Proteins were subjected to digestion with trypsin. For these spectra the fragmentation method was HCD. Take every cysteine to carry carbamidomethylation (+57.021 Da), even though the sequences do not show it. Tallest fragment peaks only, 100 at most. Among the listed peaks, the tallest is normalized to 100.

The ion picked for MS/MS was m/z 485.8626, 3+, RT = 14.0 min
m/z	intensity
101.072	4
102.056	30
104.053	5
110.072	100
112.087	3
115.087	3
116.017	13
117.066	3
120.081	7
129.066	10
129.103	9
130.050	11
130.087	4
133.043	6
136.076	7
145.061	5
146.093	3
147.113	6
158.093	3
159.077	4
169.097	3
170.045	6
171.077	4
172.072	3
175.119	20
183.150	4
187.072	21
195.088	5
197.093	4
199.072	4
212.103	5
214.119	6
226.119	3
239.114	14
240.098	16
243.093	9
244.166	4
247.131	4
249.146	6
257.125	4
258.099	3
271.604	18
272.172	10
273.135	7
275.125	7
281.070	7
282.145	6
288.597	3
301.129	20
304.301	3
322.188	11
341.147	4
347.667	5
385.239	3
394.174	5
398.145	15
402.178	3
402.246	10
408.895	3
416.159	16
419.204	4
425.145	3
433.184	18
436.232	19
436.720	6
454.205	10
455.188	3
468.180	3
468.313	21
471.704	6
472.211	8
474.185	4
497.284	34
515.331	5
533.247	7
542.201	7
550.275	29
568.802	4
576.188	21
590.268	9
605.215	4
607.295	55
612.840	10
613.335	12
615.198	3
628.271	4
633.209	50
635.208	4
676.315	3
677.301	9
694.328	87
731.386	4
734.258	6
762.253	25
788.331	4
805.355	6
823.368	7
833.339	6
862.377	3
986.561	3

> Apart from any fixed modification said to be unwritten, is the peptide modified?
The answer is no.

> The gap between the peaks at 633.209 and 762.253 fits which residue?
The match is glutamate (E): gap 129.044, residue mass 129.043.

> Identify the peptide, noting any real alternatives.
1. HYDCGESGNNFR [very high, 99%]

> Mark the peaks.
102.056 Imm-E
110.072 Imm-H
112.087 Imm-R-NH3
117.066 internal SG-CO
120.081 Imm-F
133.043 Imm-C(cam)
136.076 Imm-Y
145.061 internal SG
158.093 y1-NH3
159.077 internal GE-CO
172.072 internal GN
175.119 y1
187.072 internal GE
273.135 a2
288.597 b4++
301.129 b2
322.188 y2
347.667 y6++
398.145 b3-H2O
416.159 b3
419.204 y3-NH3
425.145 b7++
433.184 internal GNNF
436.232 y3
533.247 y4-NH3
550.275 y4
576.188 b4
590.268 y5-NH3
605.215 a5
607.295 y5
615.198 b5-H2O
633.209 b5
676.315 y6-H2O
677.301 y6-NH3
694.328 y6
734.258 a6
762.253 b6
805.355 y7-H2O
823.368 y7
862.377 y8-H2O